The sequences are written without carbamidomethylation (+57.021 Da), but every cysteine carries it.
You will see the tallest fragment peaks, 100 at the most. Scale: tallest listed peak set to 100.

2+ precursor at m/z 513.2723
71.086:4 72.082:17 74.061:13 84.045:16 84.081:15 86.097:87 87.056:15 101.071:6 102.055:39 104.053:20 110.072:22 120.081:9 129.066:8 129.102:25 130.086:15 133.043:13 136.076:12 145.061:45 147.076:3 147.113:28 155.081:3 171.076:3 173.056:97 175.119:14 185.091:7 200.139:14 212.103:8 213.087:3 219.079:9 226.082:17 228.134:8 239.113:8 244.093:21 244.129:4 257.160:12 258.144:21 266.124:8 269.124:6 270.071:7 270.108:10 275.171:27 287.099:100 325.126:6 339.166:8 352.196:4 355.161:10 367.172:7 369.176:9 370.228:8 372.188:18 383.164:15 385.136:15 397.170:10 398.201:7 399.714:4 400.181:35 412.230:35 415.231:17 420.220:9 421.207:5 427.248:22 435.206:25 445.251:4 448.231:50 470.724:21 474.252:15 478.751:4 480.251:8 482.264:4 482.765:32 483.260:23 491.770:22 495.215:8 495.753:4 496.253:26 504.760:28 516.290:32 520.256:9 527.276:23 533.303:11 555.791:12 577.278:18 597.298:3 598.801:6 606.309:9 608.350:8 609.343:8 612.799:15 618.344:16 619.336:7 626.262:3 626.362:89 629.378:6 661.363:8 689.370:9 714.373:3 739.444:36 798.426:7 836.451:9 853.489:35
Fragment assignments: 147.113 = y1 +K, 275.171 = y2 +Q, 412.230 = y3 +H, 626.362 = y5 +IT, 739.444 = y6 +L, 370.228 = y6^2+, 853.489 = y7 +N, 427.248 = y7^2+, 173.056 = b1 +[Carbamyl]-E, 287.099 = b2 +N, 400.181 = b3 +L, 129.102 = y1-H2O, 130.086 = y1-NH3, 257.160 = y2-H2O, 258.144 = y2-NH3, 496.253 = y4-NH3, 608.350 = y5-H2O, 270.071 = b2-NH3, 145.061 = a1, 372.188 = a3, 504.760 = precursor-NH3^2+, 200.139 = NL-CO internal, 228.134 = NL internal, 239.113 = TH internal, 266.124 = HQ internal, 352.196 = ITH internal, 367.172 = THQ internal, 74.061 = Imm-T, 84.045 = Imm-E-H2O, 84.081 = Imm-K-NH3, 86.097 = Imm-L/I, 87.056 = Imm-N, 101.071 = Imm-Q, 102.055 = Imm-E, 110.072 = Imm-H
Top hit: [Carbamyl]-ENLITHQK
Match probability: 0.50
Other contenders: [Carbamyl]-ENLLTHQK [0.50]

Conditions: The sample was taken from Homo sapiens. The sample: strain: U2OS; extract: His10-SUMO-2 conjugate purification (denaturing). Proteolytic enzyme: trypsin. The fragmentation method was HCD.